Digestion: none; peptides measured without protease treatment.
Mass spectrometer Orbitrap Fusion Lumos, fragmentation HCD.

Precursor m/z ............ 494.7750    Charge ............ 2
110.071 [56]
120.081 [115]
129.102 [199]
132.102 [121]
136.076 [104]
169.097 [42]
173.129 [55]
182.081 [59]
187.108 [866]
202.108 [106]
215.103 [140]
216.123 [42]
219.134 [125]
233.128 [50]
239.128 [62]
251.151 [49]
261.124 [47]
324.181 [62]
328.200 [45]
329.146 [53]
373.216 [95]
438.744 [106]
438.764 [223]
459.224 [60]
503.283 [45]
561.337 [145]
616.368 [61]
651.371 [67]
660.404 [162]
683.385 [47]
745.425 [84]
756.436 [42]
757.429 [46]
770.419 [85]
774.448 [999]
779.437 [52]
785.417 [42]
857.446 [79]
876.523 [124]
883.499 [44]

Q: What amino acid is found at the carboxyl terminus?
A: L/I = leucine or isoleucine.

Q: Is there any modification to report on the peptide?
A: The answer is no.

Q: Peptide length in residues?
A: Its length is 9 residues.

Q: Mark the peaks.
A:
ion	m/z
y1	132.102
y2	219.134
y5	561.337
y6	660.404
y7	774.448
b2	215.103
b3	329.146
b6	683.385
b7	770.419
b8	857.446
y7-H2O	756.436
y7-NH3	757.429
a2	187.108

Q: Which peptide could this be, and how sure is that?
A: DVNVRVSSL (0.99)